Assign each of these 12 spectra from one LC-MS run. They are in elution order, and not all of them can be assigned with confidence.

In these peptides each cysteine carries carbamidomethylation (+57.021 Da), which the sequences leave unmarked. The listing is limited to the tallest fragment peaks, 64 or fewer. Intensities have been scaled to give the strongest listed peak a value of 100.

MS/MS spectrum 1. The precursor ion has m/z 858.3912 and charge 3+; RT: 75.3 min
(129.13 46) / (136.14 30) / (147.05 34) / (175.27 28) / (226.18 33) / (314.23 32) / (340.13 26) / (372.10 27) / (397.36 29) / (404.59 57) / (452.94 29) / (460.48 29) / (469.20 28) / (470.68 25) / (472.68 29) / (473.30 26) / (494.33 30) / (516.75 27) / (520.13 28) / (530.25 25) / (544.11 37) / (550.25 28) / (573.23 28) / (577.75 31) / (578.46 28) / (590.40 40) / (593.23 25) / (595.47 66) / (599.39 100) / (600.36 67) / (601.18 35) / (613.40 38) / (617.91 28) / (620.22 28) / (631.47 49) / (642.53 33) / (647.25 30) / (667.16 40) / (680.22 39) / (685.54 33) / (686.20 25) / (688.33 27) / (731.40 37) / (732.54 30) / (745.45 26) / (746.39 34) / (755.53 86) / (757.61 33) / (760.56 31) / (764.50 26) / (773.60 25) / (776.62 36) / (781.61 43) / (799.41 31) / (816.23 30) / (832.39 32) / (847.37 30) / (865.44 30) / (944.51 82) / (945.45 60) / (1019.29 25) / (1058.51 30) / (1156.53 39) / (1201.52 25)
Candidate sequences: {"RNQSLSS[+79.9663]PSESSSSNPTDFSHIK picked at isotope +1": 0.40, "RNQSLSSPS[+79.9663]ESSSSNPTDFSHIK picked at isotope +1": 0.20, "RNQSLSSPSES[+79.9663]SSSNPTDFSHIK picked at isotope +1": 0.20, "RNQSLSSPSESSS[+79.9663]SNPTDFSHIK picked at isotope +1": 0.05}
Localization is not certain.
Taxon: Saccharomyces cerevisiae
What each peak is for the leading candidate:
a1 or y1-H2O	129.13
b2++	136.14
y1	147.05
y3	397.36
b4-NH3	469.20
y8++	472.68
y9++	530.25
b11-H3PO4++	578.46
b5	599.39
y5	631.47
y6	746.39
y7	847.37
y8	944.51
y8 M+1	945.45
y9	1058.51

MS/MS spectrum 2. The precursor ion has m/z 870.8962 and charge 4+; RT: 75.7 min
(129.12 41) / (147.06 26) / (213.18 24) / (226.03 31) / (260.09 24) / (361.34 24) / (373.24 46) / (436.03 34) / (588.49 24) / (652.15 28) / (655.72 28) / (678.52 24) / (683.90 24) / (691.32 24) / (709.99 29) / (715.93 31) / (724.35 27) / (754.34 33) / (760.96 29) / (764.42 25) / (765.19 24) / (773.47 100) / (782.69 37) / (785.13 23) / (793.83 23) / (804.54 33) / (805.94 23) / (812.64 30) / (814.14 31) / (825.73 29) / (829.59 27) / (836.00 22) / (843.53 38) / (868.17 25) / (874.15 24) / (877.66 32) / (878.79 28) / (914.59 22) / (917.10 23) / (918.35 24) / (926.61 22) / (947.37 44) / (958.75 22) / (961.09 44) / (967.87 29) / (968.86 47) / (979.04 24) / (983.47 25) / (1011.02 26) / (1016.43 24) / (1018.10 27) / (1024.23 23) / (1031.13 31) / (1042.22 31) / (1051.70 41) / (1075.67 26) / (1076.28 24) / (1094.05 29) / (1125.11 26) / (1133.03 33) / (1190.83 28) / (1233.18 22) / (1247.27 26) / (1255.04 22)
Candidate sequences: {"ETAQDNSQENDNVSNEGTRLHDNQQT[+79.9663]TILK picked at isotope +1": 0.35, "ETAQDNSQENDNVS[+79.9663]NEGTRLHDNQQTTILK picked at isotope +1": 0.25, "ETAQDNSQENDNVSNEGTRLHDNQQTT[+79.9663]ILK picked at isotope +1": 0.20}
Localization is not certain.
Taxon: Saccharomyces cerevisiae
What each peak is for the leading candidate:
y1-H2O	129.12
y1	147.06
b2-H2O	213.18
y2	260.09
y3	373.24
b17++	917.10
b18++	967.87
y17++	1018.10
y19-H3PO4++	1075.67
y20-H3PO4++	1133.03

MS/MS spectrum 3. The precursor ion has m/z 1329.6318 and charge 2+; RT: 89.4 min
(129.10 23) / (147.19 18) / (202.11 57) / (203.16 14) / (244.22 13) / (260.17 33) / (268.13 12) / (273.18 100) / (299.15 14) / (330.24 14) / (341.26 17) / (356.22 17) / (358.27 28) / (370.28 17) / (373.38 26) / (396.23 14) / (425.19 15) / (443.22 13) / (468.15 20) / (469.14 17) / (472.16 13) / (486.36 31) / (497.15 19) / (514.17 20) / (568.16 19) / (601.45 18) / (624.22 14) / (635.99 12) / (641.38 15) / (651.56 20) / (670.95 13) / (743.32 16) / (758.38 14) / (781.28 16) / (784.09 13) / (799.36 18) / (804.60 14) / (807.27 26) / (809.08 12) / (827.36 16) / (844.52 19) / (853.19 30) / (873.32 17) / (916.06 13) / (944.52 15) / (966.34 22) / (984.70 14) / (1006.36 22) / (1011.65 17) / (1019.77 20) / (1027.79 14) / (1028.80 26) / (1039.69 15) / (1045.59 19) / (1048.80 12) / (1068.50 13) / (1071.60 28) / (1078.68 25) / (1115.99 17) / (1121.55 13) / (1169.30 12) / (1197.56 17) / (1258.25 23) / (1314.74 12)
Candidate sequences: {"SNAIGAQTQSNKETTS[+79.9663]DNEDLLIK picked at isotope +1": 0.35, "SNAIGAQTQSNKET[+79.9663]TSDNEDLLIK picked at isotope +1": 0.25, "SNAIGAQTQSNKETT[+79.9663]SDNEDLLIK picked at isotope +1": 0.20, "SNAIGAQTQS[+79.9663]NKETTSDNEDLLIK picked at isotope +1": 0.10}
Localization is not certain.
Taxon: Saccharomyces cerevisiae
What each peak is for the leading candidate:
y1-H2O	129.10
y1	147.19
b2	202.11
y2	260.17
b3	273.18
a4	358.27
y3	373.38
b5-H2O	425.19
b5	443.22
y4	486.36
b6	514.17
y5	601.45
b8	743.32
y7	844.52

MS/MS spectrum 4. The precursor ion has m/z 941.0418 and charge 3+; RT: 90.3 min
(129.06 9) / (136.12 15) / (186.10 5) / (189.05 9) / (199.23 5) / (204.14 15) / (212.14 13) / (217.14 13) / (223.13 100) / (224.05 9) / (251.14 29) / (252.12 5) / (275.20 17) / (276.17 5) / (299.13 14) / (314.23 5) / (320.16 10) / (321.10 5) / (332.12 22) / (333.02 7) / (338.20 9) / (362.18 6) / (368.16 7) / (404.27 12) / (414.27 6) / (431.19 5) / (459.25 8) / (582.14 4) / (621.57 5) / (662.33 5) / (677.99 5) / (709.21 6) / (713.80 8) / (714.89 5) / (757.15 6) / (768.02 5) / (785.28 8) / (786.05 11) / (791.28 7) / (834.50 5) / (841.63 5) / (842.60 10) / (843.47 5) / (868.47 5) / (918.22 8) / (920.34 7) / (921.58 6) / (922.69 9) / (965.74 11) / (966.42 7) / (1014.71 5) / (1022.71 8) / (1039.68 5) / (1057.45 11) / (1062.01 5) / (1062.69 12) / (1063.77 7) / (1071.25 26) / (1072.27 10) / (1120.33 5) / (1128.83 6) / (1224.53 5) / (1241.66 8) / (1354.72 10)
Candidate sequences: {"SYSEDPNSCLGSALS[+79.9663]DHEEEEEAGK picked at isotope +1": 0.90, "SYSEDPNSCLGS[+79.9663]ALSDHEEEEEAGK picked at isotope +1": 0.05}
Localization is not certain.
PTMs: phosphorylation on S15
Taxon: Saccharomyces cerevisiae
Order not fixed by the main ion series: S1-Y2, E4-D5, P6-N7, S8-L10, G11-D16, G24-K25
What each peak is for the leading candidate:
immonium Y	136.12
y2-H2O	186.10
y2	204.14
a2	223.13
b2	251.14
y3	275.20
b3-H2O	320.16
b3	338.20
y4	404.27
b5	582.14
y6	662.33
y12-H3PO4++	677.99
y14-H3PO4++	757.15
y15-H3PO4++ or y21+++	785.28
y7	791.28
y15++	834.50
y8	920.34
b18-H3PO4++	966.42
y18++	1014.71
y19-H3PO4++	1022.71
y9	1057.45
y19-H2O++	1062.69
b22-H3PO4++	1224.53
y11-H3PO4	1241.66

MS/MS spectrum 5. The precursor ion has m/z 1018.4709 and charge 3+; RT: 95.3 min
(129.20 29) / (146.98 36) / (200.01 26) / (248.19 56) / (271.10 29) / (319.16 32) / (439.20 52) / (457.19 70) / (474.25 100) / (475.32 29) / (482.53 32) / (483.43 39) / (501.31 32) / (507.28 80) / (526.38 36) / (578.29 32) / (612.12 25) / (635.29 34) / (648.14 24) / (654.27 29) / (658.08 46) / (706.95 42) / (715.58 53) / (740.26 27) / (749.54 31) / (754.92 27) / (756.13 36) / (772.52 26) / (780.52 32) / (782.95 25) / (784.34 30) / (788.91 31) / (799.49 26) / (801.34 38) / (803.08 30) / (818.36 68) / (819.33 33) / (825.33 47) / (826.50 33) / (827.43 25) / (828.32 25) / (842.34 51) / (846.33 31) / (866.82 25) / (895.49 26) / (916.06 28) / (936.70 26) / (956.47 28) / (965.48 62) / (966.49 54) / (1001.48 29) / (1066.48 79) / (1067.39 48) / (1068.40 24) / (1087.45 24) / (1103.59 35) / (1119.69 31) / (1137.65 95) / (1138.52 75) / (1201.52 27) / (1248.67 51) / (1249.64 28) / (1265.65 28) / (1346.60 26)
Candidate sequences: {"KGSSNPPSASSSNNNFLQATFS[+79.9663]NGASTATK picked at isotope +1": 0.98}
PTMs: phosphorylation on S22
Taxon: Saccharomyces cerevisiae
Order not fixed by the main ion series: K1-N5, P6-S12, L17-S22, S26-T27
What each peak is:
y1-H2O	129.20
y1	146.98
y2	248.19
y3	319.16
b10++ or b5-NH3	457.19
b5	474.25
b5 M+1	475.32
y5	507.28
y6	578.29
y7	635.29
b15++	715.58
y8	749.54
b16++	788.91
y9-H3PO4	818.36
y9-H3PO4 M+1	819.33
b10-H2O	895.49
y10-H3PO4	965.48
y11-H3PO4	1066.48
y11-H3PO4 M+1	1067.39
b12	1087.45
b22-H3PO4++	1103.59
y12-H3PO4	1137.65
y12-H3PO4 M+1	1138.52
b13	1201.52
y13-H3PO4	1265.65
y13-NH3	1346.60

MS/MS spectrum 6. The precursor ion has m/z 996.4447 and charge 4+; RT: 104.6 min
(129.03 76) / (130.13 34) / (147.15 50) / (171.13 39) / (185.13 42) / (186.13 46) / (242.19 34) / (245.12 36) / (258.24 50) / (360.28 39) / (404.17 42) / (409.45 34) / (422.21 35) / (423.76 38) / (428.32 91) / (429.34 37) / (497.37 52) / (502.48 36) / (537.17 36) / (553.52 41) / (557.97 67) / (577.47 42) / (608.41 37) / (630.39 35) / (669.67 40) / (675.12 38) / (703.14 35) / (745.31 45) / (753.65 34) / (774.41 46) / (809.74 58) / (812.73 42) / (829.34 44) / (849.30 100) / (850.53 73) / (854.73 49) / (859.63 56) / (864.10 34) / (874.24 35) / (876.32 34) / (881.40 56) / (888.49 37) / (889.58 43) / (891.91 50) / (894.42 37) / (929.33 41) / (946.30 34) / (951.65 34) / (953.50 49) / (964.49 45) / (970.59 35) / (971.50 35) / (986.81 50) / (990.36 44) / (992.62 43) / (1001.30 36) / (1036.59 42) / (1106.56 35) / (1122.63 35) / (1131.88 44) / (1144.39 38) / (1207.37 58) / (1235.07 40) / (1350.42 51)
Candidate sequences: {"LGTSSMSKVEEDGNVADEDDEIGVAQMASS[+79.9663]PSKDQFK picked at isotope +1": 0.55, "LGTSSMSKVEEDGNVADEDDEIGVAQMAS[+79.9663]SPSKDQFK picked at isotope +1": 0.20}
Localization is not certain.
What each peak is for the leading candidate:
y1	147.15
b2	171.13
y3	422.21
y4	537.17
b6	577.47
y7	849.30
y20++	1131.88

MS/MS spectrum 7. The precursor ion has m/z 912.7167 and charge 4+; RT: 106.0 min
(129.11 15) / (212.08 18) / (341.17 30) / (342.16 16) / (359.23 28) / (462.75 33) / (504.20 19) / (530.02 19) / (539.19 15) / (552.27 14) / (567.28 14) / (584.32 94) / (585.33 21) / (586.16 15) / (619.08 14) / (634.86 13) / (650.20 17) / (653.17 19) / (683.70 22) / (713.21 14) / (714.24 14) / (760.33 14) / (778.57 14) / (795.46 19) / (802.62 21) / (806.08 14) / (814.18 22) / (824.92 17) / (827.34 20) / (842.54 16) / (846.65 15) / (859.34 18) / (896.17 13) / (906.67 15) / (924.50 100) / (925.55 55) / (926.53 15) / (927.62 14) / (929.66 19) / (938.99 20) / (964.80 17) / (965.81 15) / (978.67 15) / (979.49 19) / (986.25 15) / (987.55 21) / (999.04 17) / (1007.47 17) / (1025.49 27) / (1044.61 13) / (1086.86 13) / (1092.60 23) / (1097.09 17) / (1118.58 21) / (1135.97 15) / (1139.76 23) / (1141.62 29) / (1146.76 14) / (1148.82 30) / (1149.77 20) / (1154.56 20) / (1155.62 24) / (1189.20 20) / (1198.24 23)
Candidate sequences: {"EGS[+79.9663]PAILTTGKPSSRPQDAPPLIVETPNEPGAPSR picked at isotope +1": 0.35, "EGS[+79.9663]PALLTTGKPSSRPQDAPPLIVETPNEPGAPSR picked at isotope +1": 0.35, "EGSPAILTTGKPSS[+79.9663]RPQDAPPLIVETPNEPGAPSR picked at isotope +1": 0.05}
What each peak is for the leading candidate:
y3-H2O	341.17
y3	359.23
y9++	462.75
y6-NH3	567.28
y6	584.32
y6 M+1	585.33
y23+++	806.08
y8	827.34
y9	924.50
y9 M+1	925.55
b19-H2O++	978.67
b10	1007.47
y10	1025.49
b23-H3PO4++	1148.82
y11	1154.56

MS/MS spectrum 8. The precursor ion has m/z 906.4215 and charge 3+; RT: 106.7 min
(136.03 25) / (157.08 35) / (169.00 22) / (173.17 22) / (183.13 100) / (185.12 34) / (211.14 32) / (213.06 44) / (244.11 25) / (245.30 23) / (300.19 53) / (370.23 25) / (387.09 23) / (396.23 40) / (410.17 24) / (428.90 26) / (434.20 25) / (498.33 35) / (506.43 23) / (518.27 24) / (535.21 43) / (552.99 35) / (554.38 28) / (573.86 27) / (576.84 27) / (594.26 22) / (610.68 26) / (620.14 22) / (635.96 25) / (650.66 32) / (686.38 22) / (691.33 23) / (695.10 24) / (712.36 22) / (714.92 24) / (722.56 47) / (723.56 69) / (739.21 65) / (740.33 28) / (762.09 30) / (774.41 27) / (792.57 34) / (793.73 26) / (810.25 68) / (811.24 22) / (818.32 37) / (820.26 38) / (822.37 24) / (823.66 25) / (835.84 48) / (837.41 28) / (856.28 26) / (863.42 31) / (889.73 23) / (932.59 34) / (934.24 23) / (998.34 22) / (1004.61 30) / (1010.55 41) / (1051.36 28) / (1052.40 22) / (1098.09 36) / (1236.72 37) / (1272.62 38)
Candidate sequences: {"QDSNS[+79.9663]PQPIVSPDSSSSLSSTTSSLK picked at isotope +1": 0.50, "QDS[+79.9663]NSPQPIVSPDSSSSLSSTTSSLK picked at isotope +1": 0.35}
Localization is not certain.
Taxon: Saccharomyces cerevisiae
What each peak is for the leading candidate:
b2	244.11
y4	434.20
y5-NH3	518.27
y5	535.21
b10++	573.86
b5-H2O	594.26
b13++ or y7	723.56
b7-H3PO4	739.21
b7-H3PO4 M+1	740.33
y8 or b15++	810.25
y17++	835.84
b7	837.41
b8	934.24
y20++	1004.61
y10	1010.55
b25-H3PO4++ or y24++	1236.72

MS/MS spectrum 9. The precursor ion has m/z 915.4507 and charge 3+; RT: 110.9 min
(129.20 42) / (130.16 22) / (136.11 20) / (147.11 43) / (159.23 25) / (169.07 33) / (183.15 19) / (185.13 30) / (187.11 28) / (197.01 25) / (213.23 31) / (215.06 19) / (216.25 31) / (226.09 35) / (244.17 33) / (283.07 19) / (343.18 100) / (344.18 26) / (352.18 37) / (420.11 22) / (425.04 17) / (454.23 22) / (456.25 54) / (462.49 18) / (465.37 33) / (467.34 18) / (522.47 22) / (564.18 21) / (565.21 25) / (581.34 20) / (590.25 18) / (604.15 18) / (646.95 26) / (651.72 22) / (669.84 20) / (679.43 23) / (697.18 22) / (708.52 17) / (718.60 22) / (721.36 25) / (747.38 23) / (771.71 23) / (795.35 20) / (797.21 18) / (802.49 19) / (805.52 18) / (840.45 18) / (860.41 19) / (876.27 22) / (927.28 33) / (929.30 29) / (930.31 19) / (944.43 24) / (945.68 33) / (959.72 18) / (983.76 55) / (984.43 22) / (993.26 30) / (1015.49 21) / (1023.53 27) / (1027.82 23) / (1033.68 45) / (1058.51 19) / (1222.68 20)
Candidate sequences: {"GNQS[+79.9663]LVVLTESKGEYENETELPVK picked at isotope +1": 0.98}
PTMs: phosphorylation on S4
Taxon: Saccharomyces cerevisiae
Order not fixed by the main ion series: G1-Q3, S4-V6, E10-G13, E14-Y15, N17-E20, P22-V23
What each peak is:
y1-H2O	129.20
immonium Y	136.11
y1	147.11
b3-NH3	283.07
y3	343.18
y4	456.25
y8++	465.37
b6-H3PO4	581.34
b6	679.43
b13++	697.18
y15++	876.27
y16++	927.28
y8	929.30
y8 M+1	930.31
y17++	983.76
b10-H3PO4	1023.53
y9	1058.51
y21++	1222.68

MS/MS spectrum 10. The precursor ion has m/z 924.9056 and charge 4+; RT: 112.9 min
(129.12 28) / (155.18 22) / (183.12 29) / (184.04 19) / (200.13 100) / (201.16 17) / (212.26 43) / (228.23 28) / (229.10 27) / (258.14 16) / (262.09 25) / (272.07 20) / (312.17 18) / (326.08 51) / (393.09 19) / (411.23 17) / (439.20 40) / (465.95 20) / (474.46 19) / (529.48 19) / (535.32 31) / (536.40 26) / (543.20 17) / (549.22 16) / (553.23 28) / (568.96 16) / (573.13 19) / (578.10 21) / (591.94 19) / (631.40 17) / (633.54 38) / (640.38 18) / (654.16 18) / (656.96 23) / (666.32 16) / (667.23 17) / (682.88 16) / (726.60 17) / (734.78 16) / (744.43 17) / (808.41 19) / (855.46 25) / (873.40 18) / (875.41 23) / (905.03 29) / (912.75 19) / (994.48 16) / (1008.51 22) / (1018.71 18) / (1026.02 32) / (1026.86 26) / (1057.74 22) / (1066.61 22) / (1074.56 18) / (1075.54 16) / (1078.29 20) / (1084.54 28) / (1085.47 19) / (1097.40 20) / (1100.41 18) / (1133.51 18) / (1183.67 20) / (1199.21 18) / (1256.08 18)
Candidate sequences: {"NLPNNISTTGGNTFGGLNETENTS[+79.9663]PNPARSS[+79.9663]MDK picked at isotope +1": 0.10, "NLPNNIST[+79.9663]TGGNTFGGLNETENTSPNPARSS[+79.9663]MDK picked at isotope +1": 0.10, "NLPNNISTT[+79.9663]GGNTFGGLNETENTSPNPARSS[+79.9663]MDK picked at isotope +1": 0.10, "NLPNNISTTGGNTFGGLNETENTS[+79.9663]PNPARS[+79.9663]SMDK picked at isotope +1": 0.05}
Localization is not certain.
What each peak is for the leading candidate:
y1-H2O	129.12
a2	200.13
b2	228.23
y2	262.09
y3	393.09
a4	411.23
b4	439.20
b5-H2O or b11++	535.32
y5-H3PO4	549.22
b5	553.23
y10++	591.94
b6	666.32
y8-H3PO4	873.40
b10-H2O	994.48
b21++	1066.61
y10-H3PO4	1084.54
b12	1183.67

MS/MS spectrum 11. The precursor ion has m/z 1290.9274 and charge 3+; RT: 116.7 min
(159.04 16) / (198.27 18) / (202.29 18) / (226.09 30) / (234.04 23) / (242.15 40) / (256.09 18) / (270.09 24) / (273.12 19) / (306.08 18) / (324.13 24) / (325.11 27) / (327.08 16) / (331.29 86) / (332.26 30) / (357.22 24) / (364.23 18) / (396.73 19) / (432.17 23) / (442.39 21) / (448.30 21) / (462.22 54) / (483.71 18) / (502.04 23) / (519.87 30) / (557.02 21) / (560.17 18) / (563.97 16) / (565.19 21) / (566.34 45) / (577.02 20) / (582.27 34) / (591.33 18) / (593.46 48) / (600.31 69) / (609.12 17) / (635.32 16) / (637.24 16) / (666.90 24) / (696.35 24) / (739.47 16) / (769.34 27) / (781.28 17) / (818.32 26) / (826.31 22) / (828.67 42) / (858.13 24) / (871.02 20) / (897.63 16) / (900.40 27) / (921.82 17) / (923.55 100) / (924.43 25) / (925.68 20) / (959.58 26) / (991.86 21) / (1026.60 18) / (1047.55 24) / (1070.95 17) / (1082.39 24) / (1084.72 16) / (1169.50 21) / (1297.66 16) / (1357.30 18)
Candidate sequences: {"IQVATTTYEDNVTPQTDDNFVSNS[+79.9663]PEPPEPATPSK picked at isotope +1": 0.50, "IQVATTTYEDNVT[+79.9663]PQTDDNFVSNSPEPPEPATPSK picked at isotope +1": 0.10, "IQVATTTYEDNVTPQTDDNFVS[+79.9663]NSPEPPEPATPSK picked at isotope +1": 0.10}
Localization is not certain.
What each peak is for the leading candidate:
y2	234.04
b2	242.15
b3-NH3	324.13
y3	331.29
y4	432.17
y9++	462.22
y6	600.31
y8	826.31
y9	923.55
y9 M+1	924.43
y21++	1169.50

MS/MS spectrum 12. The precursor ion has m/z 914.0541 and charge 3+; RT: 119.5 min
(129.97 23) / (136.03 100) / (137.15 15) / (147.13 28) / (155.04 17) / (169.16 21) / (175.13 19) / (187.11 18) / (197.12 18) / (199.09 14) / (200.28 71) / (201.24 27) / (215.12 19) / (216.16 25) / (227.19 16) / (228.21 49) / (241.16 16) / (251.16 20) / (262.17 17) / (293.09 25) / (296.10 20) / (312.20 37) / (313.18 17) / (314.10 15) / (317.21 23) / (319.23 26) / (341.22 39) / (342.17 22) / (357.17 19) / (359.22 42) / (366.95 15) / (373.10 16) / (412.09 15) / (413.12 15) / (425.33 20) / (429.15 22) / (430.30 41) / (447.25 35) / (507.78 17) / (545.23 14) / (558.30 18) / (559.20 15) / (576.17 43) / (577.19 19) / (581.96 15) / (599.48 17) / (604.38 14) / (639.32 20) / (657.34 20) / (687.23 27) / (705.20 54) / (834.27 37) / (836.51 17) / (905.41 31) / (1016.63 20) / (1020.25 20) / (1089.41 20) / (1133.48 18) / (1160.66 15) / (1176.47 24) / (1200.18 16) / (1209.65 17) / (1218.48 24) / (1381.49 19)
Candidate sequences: {"NLLTNTPVDYEYES[+79.9663]DAEEEQGDK picked at isotope +1": 0.95}
PTMs: phosphorylation on S14
Taxon: Saccharomyces cerevisiae
Order not fixed by the main ion series: N1-L2, T4-T6, P7-S14
What each peak is:
immonium Y	136.03
y1	147.13
a2	200.28
b2	228.21
y2	262.17
y3	319.23
b3	341.22
b4-NH3	425.33
y4-H2O	429.15
y4-NH3	430.30
y4	447.25
y10-H3PO4++	545.23
y5-H2O	558.30
y5	576.17
y5 M+1	577.19
b6-H2O	639.32
b6	657.34
y6-H2O	687.23
y6	705.20
y7	834.27
b8-NH3	836.51
y8	905.41
y9	1020.25
y10-H3PO4	1089.41
y20++	1200.18
y11-H3PO4	1218.48
y12-H3PO4	1381.49

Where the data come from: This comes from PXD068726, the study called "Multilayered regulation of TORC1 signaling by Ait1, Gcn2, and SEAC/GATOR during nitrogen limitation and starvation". Sample from Saccharomyces cerevisiae. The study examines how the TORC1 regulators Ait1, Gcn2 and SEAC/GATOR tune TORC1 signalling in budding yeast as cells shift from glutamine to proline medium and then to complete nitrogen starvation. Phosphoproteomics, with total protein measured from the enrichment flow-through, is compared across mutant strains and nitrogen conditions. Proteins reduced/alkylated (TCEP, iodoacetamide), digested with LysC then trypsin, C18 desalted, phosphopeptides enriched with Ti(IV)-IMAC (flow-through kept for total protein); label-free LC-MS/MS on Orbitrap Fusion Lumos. The peptides come from proteins digested with trypsin. Which instrument? Orbitrap Fusion Lumos. Fragment m/z values are accurate only to about 0.5.